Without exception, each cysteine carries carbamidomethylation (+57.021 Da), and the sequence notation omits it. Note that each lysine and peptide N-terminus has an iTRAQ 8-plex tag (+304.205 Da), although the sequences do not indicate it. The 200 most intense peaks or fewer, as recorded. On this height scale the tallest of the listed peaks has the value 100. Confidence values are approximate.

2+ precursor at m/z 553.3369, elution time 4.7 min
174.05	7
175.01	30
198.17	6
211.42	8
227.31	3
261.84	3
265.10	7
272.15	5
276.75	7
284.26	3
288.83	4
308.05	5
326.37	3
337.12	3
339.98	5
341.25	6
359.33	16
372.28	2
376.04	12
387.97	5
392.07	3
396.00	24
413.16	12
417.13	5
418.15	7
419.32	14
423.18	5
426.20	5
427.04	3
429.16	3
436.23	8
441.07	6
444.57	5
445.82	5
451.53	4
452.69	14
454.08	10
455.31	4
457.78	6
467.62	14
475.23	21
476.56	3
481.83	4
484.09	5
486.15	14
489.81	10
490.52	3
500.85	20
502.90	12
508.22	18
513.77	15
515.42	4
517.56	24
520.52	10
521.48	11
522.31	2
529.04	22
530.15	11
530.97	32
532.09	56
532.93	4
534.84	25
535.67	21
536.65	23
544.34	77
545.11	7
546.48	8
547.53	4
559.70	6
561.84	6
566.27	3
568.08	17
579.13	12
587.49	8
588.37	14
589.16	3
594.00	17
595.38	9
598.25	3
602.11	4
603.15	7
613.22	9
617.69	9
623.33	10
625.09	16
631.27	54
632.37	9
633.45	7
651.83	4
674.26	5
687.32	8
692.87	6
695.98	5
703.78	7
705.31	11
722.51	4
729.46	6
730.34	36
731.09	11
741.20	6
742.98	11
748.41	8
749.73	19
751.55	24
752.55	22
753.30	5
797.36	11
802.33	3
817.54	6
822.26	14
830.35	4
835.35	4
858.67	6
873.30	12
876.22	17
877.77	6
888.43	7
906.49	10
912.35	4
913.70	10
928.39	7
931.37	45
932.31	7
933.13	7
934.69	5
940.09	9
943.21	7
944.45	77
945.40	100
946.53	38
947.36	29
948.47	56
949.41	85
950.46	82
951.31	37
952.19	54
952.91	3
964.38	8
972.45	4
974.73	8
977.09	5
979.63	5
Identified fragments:
y1 175.01
y3 376.04
y4 475.23
y5 588.37
y6 687.32
b3 631.27
b4 730.34
b6 931.37
b3-H2O 613.22
precursor-H2O++ 544.34
b3 13C 632.37
b6 13C 932.31
Candidate: NVIVSNR
Estimated probability: 0.95
Modified residues: only the fixed ones | Formula: C40[13C]7H84N15[15N]O14 | Calculated monoisotopic mass: 1104.6558 Da | Precursor error: +3.1 ppm | Backbone bonds with an ion: 5 of 6 | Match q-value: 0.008 | Protein: Large ribosomal subunit protein uL10 (RPP0, P05317) | Protein's organism: Saccharomyces cerevisiae | Precursor neutral mass: 1104.659 Da

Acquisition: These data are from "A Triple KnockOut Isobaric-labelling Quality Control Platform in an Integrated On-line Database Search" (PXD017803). This sample is of Saccharomyces cerevisiae origin. The study presents a quality control platform for isobaric-tag (TMTpro) quantification built on a Triple Knock-Out yeast digest standard, in which knockout channels reveal ratio compression from ion interference. Labelled standard digests are acquired with different acquisition methods to compare interference and instrument performance. Protein digestion was performed with trypsin. How were the ions fragmented? By CID. Fragment masses are of low resolution, good to about 0.5 m/z.